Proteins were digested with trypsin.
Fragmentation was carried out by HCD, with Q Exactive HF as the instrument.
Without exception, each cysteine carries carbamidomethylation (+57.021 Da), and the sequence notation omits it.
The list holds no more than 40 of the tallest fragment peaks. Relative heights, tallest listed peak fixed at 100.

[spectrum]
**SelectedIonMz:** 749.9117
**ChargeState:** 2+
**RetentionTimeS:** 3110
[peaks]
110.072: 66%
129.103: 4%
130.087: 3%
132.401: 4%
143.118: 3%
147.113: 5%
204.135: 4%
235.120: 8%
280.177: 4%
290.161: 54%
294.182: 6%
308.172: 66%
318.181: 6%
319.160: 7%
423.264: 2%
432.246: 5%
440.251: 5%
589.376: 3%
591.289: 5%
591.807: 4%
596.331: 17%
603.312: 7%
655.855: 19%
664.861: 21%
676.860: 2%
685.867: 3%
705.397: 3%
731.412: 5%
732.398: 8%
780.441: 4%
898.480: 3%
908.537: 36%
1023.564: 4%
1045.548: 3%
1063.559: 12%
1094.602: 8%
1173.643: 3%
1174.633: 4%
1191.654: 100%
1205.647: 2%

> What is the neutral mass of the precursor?
Taking the proton mass 1.00728 off the m/z and then multiplying by 2 gives 1497.809 Da.

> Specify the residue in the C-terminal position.
Residue: lysine (K).

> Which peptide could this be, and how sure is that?
GIHPADYRPVVFK
Est. probability: 99%

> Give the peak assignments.
ion	m/z
immonium H	110.07
y1-H2O	129.10
y1-NH3	130.09
a2	143.12
y1	147.11
internal-HP	235.12
a3	280.18
b3-H2O	290.16
y2	294.18
b3	308.17
y5	589.38
b6	591.29
y10²⁺	596.33
y11-H2O²⁺	655.86
y11²⁺	664.86
b12²⁺	676.86
y7	908.54
y8	1023.56
y9	1094.60
y10-H2O	1173.64
y10-NH3	1174.63
y10	1191.65
b11	1205.65

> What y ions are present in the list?
y1, y2, y5, y7, y8, y9, y10 and y11.